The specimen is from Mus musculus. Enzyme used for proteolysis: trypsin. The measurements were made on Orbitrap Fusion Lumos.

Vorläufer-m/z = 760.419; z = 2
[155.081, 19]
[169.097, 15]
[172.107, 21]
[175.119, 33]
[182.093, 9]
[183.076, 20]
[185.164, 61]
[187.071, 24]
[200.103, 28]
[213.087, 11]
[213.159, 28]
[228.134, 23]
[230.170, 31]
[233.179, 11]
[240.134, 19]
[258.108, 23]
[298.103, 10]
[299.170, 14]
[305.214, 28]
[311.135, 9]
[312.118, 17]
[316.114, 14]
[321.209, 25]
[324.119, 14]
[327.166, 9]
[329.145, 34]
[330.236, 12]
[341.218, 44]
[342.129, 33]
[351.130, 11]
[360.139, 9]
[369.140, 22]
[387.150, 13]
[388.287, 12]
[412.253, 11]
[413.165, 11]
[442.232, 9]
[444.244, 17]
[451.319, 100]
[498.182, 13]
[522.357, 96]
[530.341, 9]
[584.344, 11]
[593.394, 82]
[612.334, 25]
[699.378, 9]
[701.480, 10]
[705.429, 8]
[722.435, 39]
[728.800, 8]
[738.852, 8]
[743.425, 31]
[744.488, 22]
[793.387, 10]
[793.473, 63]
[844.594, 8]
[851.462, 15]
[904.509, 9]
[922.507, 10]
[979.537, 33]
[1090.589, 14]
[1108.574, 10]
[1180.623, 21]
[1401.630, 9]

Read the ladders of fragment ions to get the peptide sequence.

The precursor at m/z 760.419 with charge 2+ has a neutral mass of 1518.823 Da.

The y ions, taken from the C-terminus, build up from water plus a proton (19.018):
y1 451.319: +432.301 = K(+304.21)
y2 522.357: +71.038 = A
y3 593.394: +71.037 = A
y4 722.435: +129.041 = E
y5 793.473: +71.038 = A
y6 922.507: +129.034 = E
y7 979.537: +57.030 = G
y8 1108.574: +129.037 = E
Beyond the last y ion, up to the whole peptide (MH+): 411.26 = residues not identified by this step

For the b series, read from the N-terminus and start from a proton (1.007):
b2 213.159: +212.152 = a gap that fits L/I + V (order open)
b3 341.218: +128.059 = Q
b4 412.253: +71.035 = A

So far the sequence reads [212.152 Da]QAEGEAEAAK[+304.2071], with masses in place of the unread parts.

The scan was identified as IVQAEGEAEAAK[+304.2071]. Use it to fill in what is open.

212.152: IV, 212.152 by calculation
The whole peptide comes to 1518.821 Da, against 1518.823 measured.

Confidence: 0.99
Ion assignments:
- 451.319: y(1)
- 522.357: y(2)
- 593.394: y(3)
- 793.473: y(5)
- 185.164: a(2)
- 341.218: b(3)
- 722.435: y(4)
- 329.145: int. QAE
- 979.537: y(7)
- 305.214: cleaved tag
- 213.159: b(2)
- 200.103: int. QA
- 187.071: int. EG
- 228.134: int. VQ
- 258.108: int. AEG
- 172.107: int. QA-CO
- 316.114: int. EGE
- 299.170: int. VQA
- 387.150: int. AEGE
- 412.253: b(4)
- 922.507: y(6)
- 298.103: int. EGE-H2O
- 1108.574: y(8)
- 904.509: y(6)-H2O
- 311.135: int. QAE-H2O